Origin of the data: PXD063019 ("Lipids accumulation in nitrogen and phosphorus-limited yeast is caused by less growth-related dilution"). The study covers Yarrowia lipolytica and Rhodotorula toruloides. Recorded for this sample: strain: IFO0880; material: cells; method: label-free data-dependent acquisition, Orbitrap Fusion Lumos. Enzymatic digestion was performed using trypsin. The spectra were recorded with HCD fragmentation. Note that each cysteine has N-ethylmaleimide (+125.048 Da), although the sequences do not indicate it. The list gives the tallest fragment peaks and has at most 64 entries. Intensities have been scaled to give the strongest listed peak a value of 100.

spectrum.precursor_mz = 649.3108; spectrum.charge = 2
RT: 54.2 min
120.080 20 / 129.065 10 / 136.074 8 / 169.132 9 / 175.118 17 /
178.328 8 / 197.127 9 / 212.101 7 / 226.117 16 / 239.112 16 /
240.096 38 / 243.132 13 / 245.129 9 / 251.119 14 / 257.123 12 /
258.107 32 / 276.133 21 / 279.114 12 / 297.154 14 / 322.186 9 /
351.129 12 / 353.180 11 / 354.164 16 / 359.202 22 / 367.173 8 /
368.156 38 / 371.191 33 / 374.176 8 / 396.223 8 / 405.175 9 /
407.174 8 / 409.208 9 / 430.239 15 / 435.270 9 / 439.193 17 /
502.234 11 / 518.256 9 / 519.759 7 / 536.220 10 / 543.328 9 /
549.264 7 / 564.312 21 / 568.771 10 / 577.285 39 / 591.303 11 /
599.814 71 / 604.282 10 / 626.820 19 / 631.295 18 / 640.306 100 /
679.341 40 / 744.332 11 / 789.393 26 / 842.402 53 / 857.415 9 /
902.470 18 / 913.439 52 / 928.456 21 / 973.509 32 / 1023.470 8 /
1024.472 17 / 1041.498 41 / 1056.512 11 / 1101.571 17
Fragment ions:
Imm-F	120.08
Imm-Y	136.07
y1	175.12
b2-H2O	239.11
b2-NH3	240.10
int. EL	243.13
b2	257.12
y2	322.19
b3-H2O	367.17
b3-NH3	368.16
y3	435.27
b4-NH3	439.19
y4	564.31
p-H2O^2	640.31
y5	679.34
y6	842.40
y7	913.44
y8-NH3	1024.47
y8	1041.50
Possible identities: {"QQQAYDELFR": 0.99}
Monoisotopic mass: 1296.6099 Da; Precursor error: -2.2 ppm; Bonds covered: 8 of 9; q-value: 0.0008; Neutral mass: 1296.607 Da